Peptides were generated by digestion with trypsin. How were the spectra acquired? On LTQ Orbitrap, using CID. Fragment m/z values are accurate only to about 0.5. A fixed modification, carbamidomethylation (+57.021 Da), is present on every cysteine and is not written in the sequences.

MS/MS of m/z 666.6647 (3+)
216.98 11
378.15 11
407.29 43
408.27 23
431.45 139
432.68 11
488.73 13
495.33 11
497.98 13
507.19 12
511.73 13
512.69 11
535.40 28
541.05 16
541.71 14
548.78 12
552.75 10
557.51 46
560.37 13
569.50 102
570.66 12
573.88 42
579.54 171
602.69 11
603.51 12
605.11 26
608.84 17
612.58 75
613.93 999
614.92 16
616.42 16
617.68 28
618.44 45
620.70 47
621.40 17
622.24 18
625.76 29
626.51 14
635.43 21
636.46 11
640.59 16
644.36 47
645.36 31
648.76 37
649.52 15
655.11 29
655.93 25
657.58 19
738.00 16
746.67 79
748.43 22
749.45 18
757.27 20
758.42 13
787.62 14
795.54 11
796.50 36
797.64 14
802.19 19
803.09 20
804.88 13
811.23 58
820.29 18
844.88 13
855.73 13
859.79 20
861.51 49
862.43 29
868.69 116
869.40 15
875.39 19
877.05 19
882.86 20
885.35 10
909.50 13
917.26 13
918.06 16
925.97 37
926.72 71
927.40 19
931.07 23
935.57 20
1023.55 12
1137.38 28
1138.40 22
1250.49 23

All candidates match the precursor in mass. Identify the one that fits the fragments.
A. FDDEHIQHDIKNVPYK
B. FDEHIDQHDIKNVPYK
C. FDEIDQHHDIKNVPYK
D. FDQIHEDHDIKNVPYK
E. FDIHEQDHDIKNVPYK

Answer: A
Counting the matched b and y ions gives 25 for A, 21 for B, 19 for C, 21 for D and 20 for E.

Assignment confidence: almost certain, 99%
Peak labels:
* 407.29 = y3
* 431.45 = y7^2
* 557.51 = y9^2
* 569.50 = b9^2
* 579.54 = y14^3
* 625.76 = b10^2
* 644.36 = b5
* 748.43 = y6
* 796.50 = b13^2
* 811.23 = y13^2
* 861.51 = y7
* 862.43 = y7 iso1
* 868.69 = y14^2
* 925.97 = y15^2
* 1137.38 = b9
* 1138.40 = b9 iso1
* 1250.49 = b10